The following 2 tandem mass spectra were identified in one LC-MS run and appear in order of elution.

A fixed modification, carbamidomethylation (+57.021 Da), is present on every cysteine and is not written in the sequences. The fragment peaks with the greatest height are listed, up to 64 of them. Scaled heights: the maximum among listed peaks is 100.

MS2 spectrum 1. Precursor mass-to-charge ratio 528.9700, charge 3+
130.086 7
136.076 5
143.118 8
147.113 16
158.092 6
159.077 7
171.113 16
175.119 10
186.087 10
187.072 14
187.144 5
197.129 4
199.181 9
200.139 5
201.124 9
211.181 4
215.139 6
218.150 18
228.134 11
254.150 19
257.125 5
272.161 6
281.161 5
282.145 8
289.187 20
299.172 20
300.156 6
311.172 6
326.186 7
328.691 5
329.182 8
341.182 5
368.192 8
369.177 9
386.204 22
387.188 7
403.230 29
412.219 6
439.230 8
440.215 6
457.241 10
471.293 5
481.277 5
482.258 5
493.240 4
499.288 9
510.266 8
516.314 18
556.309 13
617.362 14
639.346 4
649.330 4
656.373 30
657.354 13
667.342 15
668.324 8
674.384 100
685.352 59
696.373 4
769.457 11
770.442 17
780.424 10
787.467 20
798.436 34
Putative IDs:
1. (+42.01)-KQSLGELIGTLNAAK - confident, 99%
Chemical formula: C69H121N19O23
Calculated mass: 1583.8883 Da
Precursor mass error: -0.1 ppm
Bonds covered: 14 of 14
Protein: Triosephosphate isomerase (TPI1, P60174)
Measured neutral mass: 1583.888 Da
Order taken from the database: none
Annotation:
674.384,y7+
685.352,b6+
798.436,b7+
656.373,y7-H2O+
403.230,y4+
386.204,b3+
787.467,y8+
289.187,y3+
299.172,b2+
516.314,y5+
218.150,y2+
770.442,y8-NH3+
147.113,y1+
171.113,b1+
667.342,b6-H2O+
617.362,y6+
187.072,internal-GE
556.309,b5+
657.354,y7-NH3+
228.134,internal-LN
769.457,y8-H2O+
780.424,b7-H2O+
186.087,internal-NA
201.124,y2-NH3+
499.288,b4+
369.177,b3-NH3+
668.324,b6-NH3+
368.192,b3-H2O+
143.118,a1+
329.182,y7-NH3++
282.145,b2-NH3+
130.086,y1-NH3+
387.188,internal-SLGE
159.077,internal-GT
158.092,internal-NA-CO
272.161,y3-NH3+
215.139,internal-TL
300.156,internal-LGE
481.277,b4-H2O+
187.144,internal-TL-CO
200.139,y2-H2O+
257.125,internal-NAA
281.161,b2-H2O+
328.691,y7-H2O++
482.258,b4-NH3+
471.293,a4+
197.129,internal-TL-H2O

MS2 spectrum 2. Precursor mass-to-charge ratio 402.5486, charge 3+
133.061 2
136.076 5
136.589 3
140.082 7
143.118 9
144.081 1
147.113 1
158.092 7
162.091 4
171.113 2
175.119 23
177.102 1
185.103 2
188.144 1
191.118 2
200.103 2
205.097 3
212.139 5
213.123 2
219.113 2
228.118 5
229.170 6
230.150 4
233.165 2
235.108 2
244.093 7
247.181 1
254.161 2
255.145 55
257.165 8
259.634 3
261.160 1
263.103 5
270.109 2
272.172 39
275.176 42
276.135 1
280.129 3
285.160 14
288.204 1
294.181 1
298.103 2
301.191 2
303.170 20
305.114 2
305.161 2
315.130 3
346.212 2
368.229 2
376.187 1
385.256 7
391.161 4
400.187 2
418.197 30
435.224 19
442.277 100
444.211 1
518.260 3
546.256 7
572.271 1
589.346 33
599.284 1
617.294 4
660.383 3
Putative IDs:
1. (+42.01)-LFDQAFGLPR - confident, 99%
Chemical formula: C57H84N14O15
Calculated mass: 1204.6241 Da
Precursor mass error: -0.1 ppm
Bonds covered: 8 of 9
Protein: Heat shock protein beta-1 (HSPB1, P04792)
Measured neutral mass: 1204.624 Da
Order taken from the database: L1-F2
Annotation:
442.277,y4+
255.145,y2-NH3+
275.176,a2+
272.172,y2+
589.346,y5+
418.197,b3+
175.119,y1+
303.170,b2+
285.160,b2-H2O+
143.118,internal-GL-CO
385.256,y3+
546.256,b4+
244.093,internal-DQ
158.092,y1-NH3+
263.103,internal-FD
617.294,b5+
391.161,internal-FDQ
205.097,internal-FG
660.383,y6+
315.130,internal-DQA
136.589,y2++
518.260,a4+
191.118,internal-AF-CO
235.108,internal-FD-CO
400.187,b3-H2O+
368.229,y3-NH3+
200.103,internal-QA
219.113,internal-AF
254.161,y2-H2O+
171.113,internal-GL
276.135,internal-AFG
177.102,internal-FG-CO
599.284,b5-H2O+

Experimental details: Taxonomy: Homo sapiens. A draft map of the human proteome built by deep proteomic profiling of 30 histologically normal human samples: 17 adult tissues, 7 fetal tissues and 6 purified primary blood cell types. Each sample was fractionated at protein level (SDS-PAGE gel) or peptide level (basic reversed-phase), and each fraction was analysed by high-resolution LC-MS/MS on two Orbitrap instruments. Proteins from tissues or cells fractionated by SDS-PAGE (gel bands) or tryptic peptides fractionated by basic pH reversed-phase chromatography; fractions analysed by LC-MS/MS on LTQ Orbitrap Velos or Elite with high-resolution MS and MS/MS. Sample conditions: clinical group: histologically normal; time: fetal; material: heart; extract: SDS-PAGE gel protein fractionation; method: gel fractionation, LTQ Orbitrap Velos; fraction: 20. Protease: trypsin. MS2 fragmentation method: HCD.